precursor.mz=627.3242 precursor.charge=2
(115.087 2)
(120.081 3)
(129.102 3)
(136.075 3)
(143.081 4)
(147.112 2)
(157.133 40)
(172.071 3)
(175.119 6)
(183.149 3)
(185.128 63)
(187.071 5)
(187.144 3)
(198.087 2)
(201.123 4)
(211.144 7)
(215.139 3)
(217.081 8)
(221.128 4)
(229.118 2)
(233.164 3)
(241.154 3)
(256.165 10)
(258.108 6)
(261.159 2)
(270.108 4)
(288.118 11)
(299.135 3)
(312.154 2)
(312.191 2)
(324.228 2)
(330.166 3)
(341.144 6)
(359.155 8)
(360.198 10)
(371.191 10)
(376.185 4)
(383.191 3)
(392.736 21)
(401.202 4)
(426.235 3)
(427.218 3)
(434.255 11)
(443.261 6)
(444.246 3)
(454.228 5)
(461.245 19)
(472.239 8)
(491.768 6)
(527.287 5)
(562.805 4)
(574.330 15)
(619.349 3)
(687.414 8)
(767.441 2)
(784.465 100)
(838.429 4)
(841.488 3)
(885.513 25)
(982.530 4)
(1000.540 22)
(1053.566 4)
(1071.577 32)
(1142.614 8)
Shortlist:
1) GSATVSFTDLQK [low, 60%]
Peak labels: y1+ 147.112; y7+ 838.429; y1-H2O+ 129.102; b3-H2O+ 198.087; b4-H2O+ 299.135; imm. F 120.081

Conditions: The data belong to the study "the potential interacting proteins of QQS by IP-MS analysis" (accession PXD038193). The sample comes from Arabidopsis thaliana. Sample details: material: anthers; time: flower stage 12-15; genotype: QQS overexpression (35S:QQS-Flag); extract: anti-FLAG immunoprecipitation. The enzyme used for digestion was trypsin. The spectra come from LTQ, and fragmentation was by HCD.